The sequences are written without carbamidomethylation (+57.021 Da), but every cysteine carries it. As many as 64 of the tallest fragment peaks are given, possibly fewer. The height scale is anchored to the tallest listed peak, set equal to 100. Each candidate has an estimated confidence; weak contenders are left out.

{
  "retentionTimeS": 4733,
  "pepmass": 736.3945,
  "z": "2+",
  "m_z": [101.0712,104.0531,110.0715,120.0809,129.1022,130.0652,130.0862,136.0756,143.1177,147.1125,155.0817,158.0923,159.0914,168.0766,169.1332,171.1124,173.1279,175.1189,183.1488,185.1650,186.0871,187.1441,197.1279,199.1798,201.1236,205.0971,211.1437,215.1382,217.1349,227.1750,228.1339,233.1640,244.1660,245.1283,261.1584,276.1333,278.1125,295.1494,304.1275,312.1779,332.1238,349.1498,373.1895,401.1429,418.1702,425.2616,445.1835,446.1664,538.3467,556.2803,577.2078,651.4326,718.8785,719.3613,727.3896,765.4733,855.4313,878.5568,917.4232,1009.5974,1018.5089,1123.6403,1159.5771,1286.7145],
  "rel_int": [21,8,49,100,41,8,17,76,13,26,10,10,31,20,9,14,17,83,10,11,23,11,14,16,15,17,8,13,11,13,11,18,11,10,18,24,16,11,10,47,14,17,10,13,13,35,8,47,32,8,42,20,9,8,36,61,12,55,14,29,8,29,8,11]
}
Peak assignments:
- y1, 175.1189
- imm(Y), 136.0756
- y6, 765.4733
- y7, 878.5568
- imm(H), 110.0715
- y2, 312.1779
- b4-NH3, 446.1664
- b5-NH3, 577.2078
- precursor-H2O++, 727.3896
- y3, 425.2616
- y4, 538.3467
- y9, 1123.6403
- y8, 1009.5974
- b2, 186.0871
- a1, 101.0712
- y5, 651.4326
- b2-H2O, 168.0766
- b3, 349.1498
- YN internal, 278.1125
- LL-CO internal, 199.1798
- b8-NH3, 917.4232
- b3-NH3, 332.1238
- LL internal, 227.1750
- y10, 1286.7145
- LN internal, 228.1339
- y2-NH3, 295.1494
- a2, 158.0923
- imm(M), 104.0531
- b4-H2O, 445.1835
Top hit: QGYNMLNLLIHR (0.99)
Mods: none | Monoisotopic mass: 1470.7766 Da | Explained intensity: 60% | Bonds covered: 10 of 11 | From protein: Pre-mRNA-processing-splicing factor 8 (PRPF8, Q6P2Q9) | Protein positions: 499-510 | Stretches of unproven order: Q1-G2

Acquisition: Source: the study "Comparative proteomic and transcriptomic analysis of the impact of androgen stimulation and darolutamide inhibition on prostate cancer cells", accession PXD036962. Origin (species): Homo sapiens. Recorded for this sample: strain: VCaP; material: prostate cancer cell line. Digestion protease: trypsin. Instrument: Q Exactive Plus (fragmentation by HCD).